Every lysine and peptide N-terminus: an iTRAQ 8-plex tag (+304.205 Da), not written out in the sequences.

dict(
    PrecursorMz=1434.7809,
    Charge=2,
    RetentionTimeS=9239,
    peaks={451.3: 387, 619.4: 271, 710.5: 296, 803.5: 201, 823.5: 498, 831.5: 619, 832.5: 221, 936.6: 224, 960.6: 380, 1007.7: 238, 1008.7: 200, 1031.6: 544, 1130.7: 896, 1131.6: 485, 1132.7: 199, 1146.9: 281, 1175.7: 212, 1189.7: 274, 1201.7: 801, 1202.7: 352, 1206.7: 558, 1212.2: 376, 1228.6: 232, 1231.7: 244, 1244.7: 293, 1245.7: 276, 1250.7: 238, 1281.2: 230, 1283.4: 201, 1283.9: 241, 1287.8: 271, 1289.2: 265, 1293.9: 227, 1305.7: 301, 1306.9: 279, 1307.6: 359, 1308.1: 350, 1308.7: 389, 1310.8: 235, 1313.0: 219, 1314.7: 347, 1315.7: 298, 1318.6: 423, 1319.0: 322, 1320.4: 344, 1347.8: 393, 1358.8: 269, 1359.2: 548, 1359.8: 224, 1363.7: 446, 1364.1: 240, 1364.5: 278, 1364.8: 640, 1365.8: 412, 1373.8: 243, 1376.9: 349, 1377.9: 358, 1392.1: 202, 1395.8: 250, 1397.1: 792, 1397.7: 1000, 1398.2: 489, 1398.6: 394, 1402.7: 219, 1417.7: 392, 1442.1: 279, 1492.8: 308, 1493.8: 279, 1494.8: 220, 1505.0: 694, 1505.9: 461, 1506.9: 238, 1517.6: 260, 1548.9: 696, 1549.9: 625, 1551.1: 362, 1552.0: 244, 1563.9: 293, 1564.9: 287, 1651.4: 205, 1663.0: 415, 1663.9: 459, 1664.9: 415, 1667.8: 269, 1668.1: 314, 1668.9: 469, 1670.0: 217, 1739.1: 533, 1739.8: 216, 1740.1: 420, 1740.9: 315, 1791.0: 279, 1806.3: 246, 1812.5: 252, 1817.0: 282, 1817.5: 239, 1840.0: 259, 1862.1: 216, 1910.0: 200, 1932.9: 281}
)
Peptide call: SINPDEAVAYGAAVQAAILSGDK
Confidence in the match: confident
PTMs: only the fixed ones | Molecular formula: C112[13C]14H206N32[15N]2O41 | Bond coverage: 16 of 22 | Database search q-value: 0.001 | Protein's organism: Mus musculus | Measured neutral mass: 2867.547 Da | Stretches of unproven order: S1-N3, P4-D5, G11-A12, S20-D22
Matched peaks: [(451.3, "y1 +K"), (710.5, "y4 +SGD"), (823.5, "y5 +L"), (936.6, "y6 +I"), (1007.7, "y7 +A"), (1206.7, "y9 +QA"), (1376.9, "y11 +AV"), (1505.0, "y13 +GA"), (1668.1, "y14 +Y"), (1739.1, "y15 +A"), (619.4, "b3 +SIN"), (831.5, "b5 +PD"), (960.6, "b6 +E"), (1031.6, "b7 +A"), (1130.7, "b8 +V"), (1201.7, "b9 +A"), (1364.8, "b10 +Y"), (1492.8, "b12 +GA"), (1563.9, "b13 +A"), (1663.0, "b14 +V"), (1791.0, "b15 +Q"), (1862.1, "b16 +A"), (1189.7, "y9-NH3"), (1287.8, "y10-H2O"), (1347.8, "b10-NH3"), (803.5, "a5"), (832.5, "b5 13C"), (1131.6, "b8 13C"), (1202.7, "b9 13C"), (1365.8, "b10 13C"), (1377.9, "y11 13C"), (1493.8, "b12 13C"), (1505.9, "y13 13C"), (1564.9, "b13 13C"), (1663.9, "b14 13C")]

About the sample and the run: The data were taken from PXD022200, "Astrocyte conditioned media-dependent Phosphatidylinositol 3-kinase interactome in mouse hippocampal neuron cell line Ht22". Sample species: Mus musculus. Recorded for this sample: strain: Ht22; material: cells; extract: PI3K p85 immunoprecipitate; mixed channels: astrocyte conditioned media x3, cell-free media x3, blocking-peptide negative control. Proteolysis: trypsin. The peptide ions were fragmented by CID; the mass spectrometer was Orbitrap Fusion. MS2 resolution: low (0.5 m/z tolerance).